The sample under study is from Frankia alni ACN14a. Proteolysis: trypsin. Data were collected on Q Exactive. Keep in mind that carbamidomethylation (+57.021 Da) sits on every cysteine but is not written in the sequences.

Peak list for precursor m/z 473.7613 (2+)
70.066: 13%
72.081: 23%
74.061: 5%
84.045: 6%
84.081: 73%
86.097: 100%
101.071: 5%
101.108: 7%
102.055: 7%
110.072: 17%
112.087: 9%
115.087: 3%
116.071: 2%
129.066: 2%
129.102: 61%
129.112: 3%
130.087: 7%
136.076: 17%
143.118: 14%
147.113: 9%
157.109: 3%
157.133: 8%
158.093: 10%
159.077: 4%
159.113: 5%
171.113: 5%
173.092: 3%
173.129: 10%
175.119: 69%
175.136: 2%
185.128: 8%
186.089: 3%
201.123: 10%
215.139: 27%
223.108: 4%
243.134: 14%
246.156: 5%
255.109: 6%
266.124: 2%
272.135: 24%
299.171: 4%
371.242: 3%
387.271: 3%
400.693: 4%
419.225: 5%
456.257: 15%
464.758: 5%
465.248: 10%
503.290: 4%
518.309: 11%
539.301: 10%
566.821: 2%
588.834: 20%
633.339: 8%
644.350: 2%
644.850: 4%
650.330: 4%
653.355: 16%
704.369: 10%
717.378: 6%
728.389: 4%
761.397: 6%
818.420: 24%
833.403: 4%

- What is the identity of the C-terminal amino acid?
  Arginine (R)

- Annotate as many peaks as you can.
  y1 = 175.12 | y3 = 387.27 | y4 = 518.31 | y5 = 633.34 | y6 = 761.40 | y7 = 818.42 | y1-H2O = 157.11 | y1-NH3 = 158.09 | a1 = 101.11 | p-H2O²⁺ = 464.76 | p-NH3²⁺ = 465.25 | imm V = 72.08 | imm Q-NH3 = 84.05 | imm K-NH3 = 84.08 | imm L/I = 86.10 | imm Q = 101.07 | imm R-NH3 = 112.09 | imm R = 129.11

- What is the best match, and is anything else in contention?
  {"KGQDMLVR": "secure"}

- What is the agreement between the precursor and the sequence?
  A theoretical m/z of 473.7606 puts the error at +1.5 ppm.